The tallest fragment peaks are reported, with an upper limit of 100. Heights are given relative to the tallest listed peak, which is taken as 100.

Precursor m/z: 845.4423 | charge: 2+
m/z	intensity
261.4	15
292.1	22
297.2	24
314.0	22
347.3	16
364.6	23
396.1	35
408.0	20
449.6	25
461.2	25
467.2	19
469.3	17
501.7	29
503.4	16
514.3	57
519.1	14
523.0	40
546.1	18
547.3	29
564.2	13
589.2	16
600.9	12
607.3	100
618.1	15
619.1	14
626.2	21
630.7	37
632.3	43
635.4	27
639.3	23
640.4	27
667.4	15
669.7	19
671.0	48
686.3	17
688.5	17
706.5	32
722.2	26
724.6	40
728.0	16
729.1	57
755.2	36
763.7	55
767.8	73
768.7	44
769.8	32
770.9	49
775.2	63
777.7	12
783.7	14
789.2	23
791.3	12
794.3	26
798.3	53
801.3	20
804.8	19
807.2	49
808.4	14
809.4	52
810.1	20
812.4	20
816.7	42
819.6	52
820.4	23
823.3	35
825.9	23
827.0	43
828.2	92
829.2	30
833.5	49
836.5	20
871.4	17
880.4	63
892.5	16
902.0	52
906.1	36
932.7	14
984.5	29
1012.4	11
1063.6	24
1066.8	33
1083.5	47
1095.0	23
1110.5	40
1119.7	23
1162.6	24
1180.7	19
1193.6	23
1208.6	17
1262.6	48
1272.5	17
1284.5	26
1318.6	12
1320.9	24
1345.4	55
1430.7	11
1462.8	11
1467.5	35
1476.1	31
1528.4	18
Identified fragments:
607.3: y5
706.5: y6 +V
819.6: y7 +L
932.7: y8 +I
1063.6: y9 +M
314.0: b3 +SPE
514.3: b5 +EA
871.4: b8 +LMI
984.5: b9 +L
1083.5: b10 +V
1180.7: b11 +P
688.5: y6-H2O
1162.6: b11-H2O
589.2: y10++ or y5-H2O
836.5: precursor-H2O++
820.4: y7 M+1
Putative peptide: SPEEALMILVPEAYK, probability 0.90
Modifications: none
Chemical formula: C77H124N16O24S
Monoisotopic mass: 1688.8695 Da
Mass error: +0.3 ppm
Matched intensity: 17%
Bond coverage: 8 of 14
Taxon: Ceratopteris richardii
Precursor neutral mass: 1688.870 Da

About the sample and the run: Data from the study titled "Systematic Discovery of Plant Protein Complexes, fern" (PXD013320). Derived from Ceratopteris richardii. Recorded for this sample: run type: fraction series; material: frond extract; extract: native extract, size exclusion chromatography. Proteolysis was carried out with trypsin. Measurements were performed with Orbitrap Fusion as the instrument. Fragments were measured at unit resolution, so match them within 0.5 m/z.